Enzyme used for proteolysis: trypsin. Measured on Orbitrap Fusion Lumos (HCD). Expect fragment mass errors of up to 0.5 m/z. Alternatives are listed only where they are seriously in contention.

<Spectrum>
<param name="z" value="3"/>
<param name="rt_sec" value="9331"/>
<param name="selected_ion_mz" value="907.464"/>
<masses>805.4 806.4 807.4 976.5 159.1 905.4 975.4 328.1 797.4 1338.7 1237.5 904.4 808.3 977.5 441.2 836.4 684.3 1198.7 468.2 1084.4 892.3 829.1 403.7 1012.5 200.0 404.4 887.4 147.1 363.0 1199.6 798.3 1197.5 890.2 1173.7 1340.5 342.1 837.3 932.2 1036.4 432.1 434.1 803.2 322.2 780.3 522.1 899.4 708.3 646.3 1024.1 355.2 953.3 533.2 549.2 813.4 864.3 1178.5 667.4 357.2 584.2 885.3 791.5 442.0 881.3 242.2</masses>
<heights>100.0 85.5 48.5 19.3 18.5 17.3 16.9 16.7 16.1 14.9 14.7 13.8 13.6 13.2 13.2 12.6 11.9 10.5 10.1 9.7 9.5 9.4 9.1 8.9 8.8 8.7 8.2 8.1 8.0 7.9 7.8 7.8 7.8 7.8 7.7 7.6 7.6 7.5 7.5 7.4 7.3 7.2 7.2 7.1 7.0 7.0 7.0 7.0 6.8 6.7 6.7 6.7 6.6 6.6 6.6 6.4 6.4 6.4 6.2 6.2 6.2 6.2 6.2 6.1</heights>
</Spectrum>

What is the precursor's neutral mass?
Evaluating 3 × (m/z − 1.00728) gives 2719.370 Da.

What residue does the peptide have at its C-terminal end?
Arginine (R)

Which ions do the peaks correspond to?
322.2 (y2), 522.1 (y4), 708.3 (y6), 805.4 (y7), 904.4 (y8), 975.4 (y9), 200.0 (b2), 328.1 (b3), 441.2 (b4), 684.3 (b6), 797.4 (b7), 1084.4 (b10), 434.1 (y3-NH3), 887.4 (y8-NH3), 780.3 (b7-NH3), 159.1 (imm. W), 798.3 (b7 isotope)

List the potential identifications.
AQQLQDISSLLWTNM[+15.9949]AVPSVAEFR
Confidence: 99%

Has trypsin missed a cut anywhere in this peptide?
Zero missed sites.

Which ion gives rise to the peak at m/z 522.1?
For m/z 522.1, the assignment is y4: the last 4 residues (AEFR), charge 1+.

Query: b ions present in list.
b2, b3, b4, b6, b7 and b10.

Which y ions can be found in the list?
y2, y4, y6, y7, y8 and y9.